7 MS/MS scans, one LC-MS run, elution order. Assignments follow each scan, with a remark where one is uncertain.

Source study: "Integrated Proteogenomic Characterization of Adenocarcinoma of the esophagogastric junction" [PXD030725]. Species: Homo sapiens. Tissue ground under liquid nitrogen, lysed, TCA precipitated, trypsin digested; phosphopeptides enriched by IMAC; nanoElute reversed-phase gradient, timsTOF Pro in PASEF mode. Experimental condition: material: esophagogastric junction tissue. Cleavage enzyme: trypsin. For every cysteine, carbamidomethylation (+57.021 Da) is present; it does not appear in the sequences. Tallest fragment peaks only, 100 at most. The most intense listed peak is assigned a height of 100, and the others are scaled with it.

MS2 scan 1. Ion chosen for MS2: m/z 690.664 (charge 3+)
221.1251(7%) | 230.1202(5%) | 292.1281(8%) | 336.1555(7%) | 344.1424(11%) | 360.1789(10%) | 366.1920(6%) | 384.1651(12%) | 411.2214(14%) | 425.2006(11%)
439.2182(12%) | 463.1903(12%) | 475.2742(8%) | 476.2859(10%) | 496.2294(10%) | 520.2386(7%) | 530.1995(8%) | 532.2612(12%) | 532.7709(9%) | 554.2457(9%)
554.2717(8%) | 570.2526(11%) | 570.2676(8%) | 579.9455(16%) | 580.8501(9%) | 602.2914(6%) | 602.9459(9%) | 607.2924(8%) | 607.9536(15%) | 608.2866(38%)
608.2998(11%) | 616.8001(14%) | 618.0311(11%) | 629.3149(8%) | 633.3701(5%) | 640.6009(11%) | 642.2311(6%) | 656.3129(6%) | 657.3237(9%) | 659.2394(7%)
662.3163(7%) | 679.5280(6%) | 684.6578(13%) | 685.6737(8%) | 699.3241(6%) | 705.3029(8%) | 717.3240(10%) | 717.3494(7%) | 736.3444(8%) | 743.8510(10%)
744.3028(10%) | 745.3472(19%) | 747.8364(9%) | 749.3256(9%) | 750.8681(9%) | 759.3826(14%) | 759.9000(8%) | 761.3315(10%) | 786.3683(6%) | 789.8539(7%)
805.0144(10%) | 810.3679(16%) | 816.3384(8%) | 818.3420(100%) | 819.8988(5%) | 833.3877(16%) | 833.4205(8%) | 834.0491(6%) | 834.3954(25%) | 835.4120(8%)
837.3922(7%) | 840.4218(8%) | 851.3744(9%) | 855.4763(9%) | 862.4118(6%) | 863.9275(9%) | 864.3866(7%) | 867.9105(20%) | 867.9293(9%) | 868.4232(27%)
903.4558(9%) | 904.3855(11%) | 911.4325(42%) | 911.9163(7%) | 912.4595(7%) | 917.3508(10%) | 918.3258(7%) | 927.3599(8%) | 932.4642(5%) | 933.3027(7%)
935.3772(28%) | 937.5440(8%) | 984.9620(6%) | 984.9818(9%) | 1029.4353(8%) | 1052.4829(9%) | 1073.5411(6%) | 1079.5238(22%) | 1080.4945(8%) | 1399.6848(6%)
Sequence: TFSPHFHHFVEQCLQR
Confidence in the match: 90%
Chemical formula: C94H132N28O24S
Bonds covered: 9 of 15
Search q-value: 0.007
Peak identities: 833.3877 is y6; 932.4642 is y7 +V; 1079.5238 is y8 +F; 750.8681 is y11++ +FHH; 867.9105 is y13++ +PH; 911.4325 is y14++ +S; 607.9536 is y14+++; 984.9620 is y15++ +F; 336.1555 is b3 +TFS; 570.2676 is b5 +PH; 717.3240 is b6 +F; 496.2294 is b8++ +HH; 747.8364 is b12++; 699.3241 is b6-H2O; 221.1251 is a2; 684.6578 is prec-H2O+++

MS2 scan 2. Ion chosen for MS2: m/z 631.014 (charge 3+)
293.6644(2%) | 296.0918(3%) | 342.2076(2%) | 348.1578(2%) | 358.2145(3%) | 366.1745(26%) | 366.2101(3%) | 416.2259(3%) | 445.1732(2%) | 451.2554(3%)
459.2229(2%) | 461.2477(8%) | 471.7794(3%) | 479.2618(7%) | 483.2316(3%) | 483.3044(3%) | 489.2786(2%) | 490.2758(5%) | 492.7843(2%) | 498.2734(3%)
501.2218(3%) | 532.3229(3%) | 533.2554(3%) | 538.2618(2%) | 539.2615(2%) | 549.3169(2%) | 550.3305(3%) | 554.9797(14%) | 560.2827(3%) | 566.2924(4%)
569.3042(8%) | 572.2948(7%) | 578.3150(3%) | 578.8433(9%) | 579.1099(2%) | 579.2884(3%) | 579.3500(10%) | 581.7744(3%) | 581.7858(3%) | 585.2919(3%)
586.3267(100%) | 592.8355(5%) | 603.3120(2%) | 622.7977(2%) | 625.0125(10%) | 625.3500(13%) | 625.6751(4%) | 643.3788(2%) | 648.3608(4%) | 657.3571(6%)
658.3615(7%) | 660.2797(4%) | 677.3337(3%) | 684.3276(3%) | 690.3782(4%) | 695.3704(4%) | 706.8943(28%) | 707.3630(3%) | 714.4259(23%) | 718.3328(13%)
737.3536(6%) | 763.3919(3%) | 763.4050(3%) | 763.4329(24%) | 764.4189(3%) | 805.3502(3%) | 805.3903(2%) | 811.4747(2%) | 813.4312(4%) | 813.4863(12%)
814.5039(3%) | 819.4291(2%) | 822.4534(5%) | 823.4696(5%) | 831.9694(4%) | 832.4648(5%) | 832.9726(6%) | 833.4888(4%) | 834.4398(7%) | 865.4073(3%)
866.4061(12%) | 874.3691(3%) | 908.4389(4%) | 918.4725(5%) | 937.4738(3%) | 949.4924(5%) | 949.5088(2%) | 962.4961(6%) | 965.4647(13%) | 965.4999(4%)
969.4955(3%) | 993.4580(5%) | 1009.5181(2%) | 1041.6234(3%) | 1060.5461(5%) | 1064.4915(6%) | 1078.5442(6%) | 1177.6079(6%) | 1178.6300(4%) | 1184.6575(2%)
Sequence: unidentified

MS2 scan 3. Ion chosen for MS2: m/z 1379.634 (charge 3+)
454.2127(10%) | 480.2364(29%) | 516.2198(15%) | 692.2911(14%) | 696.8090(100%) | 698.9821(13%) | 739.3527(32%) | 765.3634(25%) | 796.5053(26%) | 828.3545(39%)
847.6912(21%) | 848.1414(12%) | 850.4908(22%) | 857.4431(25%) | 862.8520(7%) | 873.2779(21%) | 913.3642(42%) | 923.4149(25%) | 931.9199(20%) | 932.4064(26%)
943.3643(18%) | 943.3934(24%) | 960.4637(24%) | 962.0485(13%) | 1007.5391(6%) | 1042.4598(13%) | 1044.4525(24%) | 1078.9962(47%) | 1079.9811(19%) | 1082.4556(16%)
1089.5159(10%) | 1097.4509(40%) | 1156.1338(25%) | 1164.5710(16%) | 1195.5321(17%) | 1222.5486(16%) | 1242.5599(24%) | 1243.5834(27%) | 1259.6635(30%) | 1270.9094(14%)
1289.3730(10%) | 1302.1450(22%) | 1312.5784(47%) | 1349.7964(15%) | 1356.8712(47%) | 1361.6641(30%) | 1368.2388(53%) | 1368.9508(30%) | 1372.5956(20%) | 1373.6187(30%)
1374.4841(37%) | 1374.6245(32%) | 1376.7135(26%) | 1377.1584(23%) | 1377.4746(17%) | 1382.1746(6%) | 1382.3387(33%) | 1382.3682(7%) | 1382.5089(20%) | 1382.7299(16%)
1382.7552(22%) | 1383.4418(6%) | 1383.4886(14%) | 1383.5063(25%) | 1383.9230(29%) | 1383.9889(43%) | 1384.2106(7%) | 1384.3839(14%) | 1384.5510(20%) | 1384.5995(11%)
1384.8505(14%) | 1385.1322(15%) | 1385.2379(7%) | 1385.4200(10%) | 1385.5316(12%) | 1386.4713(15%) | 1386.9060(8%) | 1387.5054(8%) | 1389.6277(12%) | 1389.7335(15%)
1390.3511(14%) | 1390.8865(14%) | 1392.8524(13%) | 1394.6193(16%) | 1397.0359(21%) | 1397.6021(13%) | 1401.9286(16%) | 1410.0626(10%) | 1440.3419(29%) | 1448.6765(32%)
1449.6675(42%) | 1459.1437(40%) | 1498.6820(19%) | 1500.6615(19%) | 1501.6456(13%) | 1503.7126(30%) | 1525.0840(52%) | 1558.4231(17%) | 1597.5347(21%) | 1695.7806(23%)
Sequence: HYTNPSQDVTVPCPVPSTPPTPSPSTPPTPSPSCCHPR
Confidence in the match: 90%
Chemical formula: C177H270N50O59S3
Bonds covered: 10 of 37
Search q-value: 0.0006
Peak identities: 913.3642 is y7; 1097.4509 is y9 +PS; 696.8090 is y12++ +PPT; 1078.9962 is y20++; 516.2198 is b4; 828.3545 is b7 +PSQ; 943.3934 is b8 +D; 1042.4598 is b9 +V; 1242.5599 is b11 +TV; 1695.7806 is b15; 1374.6245 is y12-H2O; 931.9199 is b17-NH3++; 1373.6187 is prec-H2O+++; 454.2127 is int VPCP

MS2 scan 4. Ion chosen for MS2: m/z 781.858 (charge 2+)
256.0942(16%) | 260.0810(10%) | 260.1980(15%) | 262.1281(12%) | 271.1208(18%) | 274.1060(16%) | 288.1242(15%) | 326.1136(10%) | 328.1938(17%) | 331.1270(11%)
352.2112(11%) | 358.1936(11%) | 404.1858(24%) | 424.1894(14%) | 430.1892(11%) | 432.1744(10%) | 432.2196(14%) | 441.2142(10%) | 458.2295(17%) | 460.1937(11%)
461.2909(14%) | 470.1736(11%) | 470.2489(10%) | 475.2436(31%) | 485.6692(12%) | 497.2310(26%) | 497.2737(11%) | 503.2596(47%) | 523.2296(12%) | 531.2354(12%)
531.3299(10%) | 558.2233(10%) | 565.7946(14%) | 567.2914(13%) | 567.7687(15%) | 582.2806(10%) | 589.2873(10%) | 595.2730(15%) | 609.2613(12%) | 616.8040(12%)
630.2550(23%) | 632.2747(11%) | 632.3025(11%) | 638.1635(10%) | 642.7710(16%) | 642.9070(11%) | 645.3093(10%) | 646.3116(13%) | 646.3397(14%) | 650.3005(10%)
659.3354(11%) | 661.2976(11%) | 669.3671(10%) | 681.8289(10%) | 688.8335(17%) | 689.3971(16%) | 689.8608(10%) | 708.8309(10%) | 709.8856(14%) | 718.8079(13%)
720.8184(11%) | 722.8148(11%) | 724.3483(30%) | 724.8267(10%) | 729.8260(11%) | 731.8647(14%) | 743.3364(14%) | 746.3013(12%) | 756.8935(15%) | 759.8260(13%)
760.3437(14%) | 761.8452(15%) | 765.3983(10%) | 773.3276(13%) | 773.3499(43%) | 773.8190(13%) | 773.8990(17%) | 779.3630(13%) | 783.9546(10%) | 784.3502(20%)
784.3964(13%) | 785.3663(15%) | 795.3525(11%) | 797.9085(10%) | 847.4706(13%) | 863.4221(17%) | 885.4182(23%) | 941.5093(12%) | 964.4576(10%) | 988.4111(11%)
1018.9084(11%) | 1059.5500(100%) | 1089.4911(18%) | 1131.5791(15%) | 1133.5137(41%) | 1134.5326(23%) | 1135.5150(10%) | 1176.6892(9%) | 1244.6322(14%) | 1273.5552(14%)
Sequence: none found
A peptide near this m/z would explain some peaks: VFANAPDSACVIGLK, charge 2, m/z 781.40; its peaks: 260.1980 is y2; 503.2596 is b5; 689.3971 is y6; 847.4706 is y8; 1059.5500 is y10; 1244.6322 is y12

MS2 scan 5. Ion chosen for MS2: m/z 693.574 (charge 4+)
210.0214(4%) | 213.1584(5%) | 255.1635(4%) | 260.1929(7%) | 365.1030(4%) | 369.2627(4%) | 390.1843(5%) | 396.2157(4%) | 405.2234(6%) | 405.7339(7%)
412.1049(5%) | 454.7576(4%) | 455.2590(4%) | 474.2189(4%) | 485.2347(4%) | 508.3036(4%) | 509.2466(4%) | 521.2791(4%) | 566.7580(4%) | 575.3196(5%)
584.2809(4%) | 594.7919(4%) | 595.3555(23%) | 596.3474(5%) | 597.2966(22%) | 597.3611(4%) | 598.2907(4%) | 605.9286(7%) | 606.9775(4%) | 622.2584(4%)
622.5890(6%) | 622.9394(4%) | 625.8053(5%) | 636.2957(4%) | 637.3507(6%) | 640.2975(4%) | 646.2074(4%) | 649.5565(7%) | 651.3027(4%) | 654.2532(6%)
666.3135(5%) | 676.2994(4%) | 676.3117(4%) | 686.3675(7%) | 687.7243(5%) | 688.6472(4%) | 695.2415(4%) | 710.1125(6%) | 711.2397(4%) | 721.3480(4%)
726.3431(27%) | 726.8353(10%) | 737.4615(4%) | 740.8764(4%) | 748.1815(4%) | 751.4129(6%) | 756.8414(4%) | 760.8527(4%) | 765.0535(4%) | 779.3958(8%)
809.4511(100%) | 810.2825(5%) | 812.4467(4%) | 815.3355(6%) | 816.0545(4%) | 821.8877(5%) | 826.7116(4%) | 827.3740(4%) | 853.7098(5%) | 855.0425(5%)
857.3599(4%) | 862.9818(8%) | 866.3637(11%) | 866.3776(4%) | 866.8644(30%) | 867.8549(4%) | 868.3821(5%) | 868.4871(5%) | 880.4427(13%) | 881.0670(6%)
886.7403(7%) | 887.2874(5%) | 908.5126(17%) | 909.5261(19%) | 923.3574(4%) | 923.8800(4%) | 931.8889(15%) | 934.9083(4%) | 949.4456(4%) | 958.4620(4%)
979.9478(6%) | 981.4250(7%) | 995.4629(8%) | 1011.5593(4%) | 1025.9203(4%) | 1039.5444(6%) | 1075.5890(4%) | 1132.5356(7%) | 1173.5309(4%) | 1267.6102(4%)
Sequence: unassigned

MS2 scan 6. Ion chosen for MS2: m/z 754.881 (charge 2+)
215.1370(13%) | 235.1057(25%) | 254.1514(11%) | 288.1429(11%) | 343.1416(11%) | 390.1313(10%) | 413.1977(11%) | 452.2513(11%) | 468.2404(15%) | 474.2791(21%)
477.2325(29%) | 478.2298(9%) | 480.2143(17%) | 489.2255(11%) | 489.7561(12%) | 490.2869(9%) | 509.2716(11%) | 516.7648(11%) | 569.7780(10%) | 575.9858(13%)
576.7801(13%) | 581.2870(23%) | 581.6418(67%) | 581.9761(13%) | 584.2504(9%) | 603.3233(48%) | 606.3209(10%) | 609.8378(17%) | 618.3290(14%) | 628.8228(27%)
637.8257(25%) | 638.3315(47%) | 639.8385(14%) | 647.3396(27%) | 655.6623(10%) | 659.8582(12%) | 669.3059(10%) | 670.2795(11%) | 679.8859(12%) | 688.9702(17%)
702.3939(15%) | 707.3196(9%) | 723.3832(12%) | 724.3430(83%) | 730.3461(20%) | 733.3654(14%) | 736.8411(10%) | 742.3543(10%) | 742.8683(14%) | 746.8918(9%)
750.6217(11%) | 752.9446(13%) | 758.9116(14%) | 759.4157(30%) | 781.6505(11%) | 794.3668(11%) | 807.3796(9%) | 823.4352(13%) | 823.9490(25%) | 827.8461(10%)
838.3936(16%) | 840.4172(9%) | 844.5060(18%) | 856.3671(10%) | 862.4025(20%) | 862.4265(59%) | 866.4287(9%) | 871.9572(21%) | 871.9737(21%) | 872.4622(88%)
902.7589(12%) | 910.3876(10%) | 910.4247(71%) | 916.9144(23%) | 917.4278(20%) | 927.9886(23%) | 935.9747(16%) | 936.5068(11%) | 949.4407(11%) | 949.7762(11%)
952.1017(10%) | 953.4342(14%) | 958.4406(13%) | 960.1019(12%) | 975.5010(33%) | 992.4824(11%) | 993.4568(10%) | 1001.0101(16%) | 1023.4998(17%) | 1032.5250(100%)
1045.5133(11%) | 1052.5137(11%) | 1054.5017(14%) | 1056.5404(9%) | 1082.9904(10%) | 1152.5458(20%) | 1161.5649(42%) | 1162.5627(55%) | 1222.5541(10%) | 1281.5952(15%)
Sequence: no peptide assigned

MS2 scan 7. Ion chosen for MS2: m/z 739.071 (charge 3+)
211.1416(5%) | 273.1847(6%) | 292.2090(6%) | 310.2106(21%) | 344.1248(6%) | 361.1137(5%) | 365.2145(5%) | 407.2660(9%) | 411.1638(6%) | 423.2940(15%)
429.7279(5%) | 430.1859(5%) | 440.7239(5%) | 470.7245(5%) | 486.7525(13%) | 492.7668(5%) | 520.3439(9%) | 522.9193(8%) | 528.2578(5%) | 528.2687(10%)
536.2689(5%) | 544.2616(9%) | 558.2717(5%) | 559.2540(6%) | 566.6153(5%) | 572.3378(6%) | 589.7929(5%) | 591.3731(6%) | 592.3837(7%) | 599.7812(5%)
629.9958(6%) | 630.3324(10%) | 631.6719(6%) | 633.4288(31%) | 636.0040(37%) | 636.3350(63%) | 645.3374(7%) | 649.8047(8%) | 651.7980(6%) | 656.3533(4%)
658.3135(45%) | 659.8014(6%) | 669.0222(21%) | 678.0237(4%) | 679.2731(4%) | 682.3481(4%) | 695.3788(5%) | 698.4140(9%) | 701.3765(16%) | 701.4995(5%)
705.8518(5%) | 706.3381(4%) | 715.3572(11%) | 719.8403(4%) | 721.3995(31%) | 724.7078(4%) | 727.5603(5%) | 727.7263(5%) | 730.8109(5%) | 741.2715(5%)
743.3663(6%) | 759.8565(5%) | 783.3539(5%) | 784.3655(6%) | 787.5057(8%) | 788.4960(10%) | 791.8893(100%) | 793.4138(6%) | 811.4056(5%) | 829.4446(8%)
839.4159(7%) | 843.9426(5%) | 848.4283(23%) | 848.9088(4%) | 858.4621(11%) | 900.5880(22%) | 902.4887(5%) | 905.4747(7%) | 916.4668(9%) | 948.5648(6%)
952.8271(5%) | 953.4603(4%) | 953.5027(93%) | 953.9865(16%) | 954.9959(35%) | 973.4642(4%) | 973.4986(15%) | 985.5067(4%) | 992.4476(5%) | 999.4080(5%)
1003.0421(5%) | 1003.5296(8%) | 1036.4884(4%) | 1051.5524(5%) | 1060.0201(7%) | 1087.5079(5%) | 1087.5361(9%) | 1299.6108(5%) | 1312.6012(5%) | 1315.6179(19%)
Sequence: IPVPILPGLPMNNHGNYIVR picked at isotope +1
Confidence in the match: 85%
Chemical formula: C102H164N28O25S
Bonds covered: 10 of 19
Peak identities: 721.3995 is y6; 858.4621 is y7 +H; 429.7279 is y7++; 486.7525 is y8++ +N; 211.1416 is b2 +IP; 310.2106 is b3 +V; 407.2660 is b4 +P; 520.3439 is b5 +I; 633.4288 is b6 +L; 787.5057 is b8 +PG; 900.5880 is b9 +L; 705.8518 is y12-NH3++; 839.4159 is y15-NH3++; 905.4747 is b17-H2O++